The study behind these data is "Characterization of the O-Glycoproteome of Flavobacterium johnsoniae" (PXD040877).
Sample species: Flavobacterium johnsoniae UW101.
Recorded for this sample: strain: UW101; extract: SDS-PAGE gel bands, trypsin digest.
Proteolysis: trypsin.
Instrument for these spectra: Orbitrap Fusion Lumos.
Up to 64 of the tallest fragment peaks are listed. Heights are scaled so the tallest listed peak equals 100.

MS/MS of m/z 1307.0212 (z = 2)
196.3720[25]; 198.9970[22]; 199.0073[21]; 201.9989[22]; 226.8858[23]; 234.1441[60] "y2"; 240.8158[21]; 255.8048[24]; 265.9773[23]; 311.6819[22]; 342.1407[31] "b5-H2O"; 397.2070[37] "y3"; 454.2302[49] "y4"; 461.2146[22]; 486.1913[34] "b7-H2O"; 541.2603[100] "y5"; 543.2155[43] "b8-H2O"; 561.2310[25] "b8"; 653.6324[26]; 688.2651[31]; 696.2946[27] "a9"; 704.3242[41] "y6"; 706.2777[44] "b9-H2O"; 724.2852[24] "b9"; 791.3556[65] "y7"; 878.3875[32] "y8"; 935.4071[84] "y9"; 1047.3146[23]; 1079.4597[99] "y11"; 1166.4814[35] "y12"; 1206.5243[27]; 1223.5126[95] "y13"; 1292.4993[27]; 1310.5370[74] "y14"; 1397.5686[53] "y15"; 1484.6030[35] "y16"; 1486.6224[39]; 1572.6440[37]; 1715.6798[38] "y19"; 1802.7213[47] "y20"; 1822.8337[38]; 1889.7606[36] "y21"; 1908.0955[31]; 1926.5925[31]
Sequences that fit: {"AGSGSGSGYSSGSSSSSGSGSGSSYSGYSK": "99%"}
Chemical formula: C102H153N31O50; Theoretical neutral mass: 2612.0383 Da; Matched intensity: 69%; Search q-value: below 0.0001; Protein: DNA mismatch repair protein MutL (mutL, A5FNH2); Protein's organism: Flavobacterium johnsoniae; Observed mass: 2612.028 Da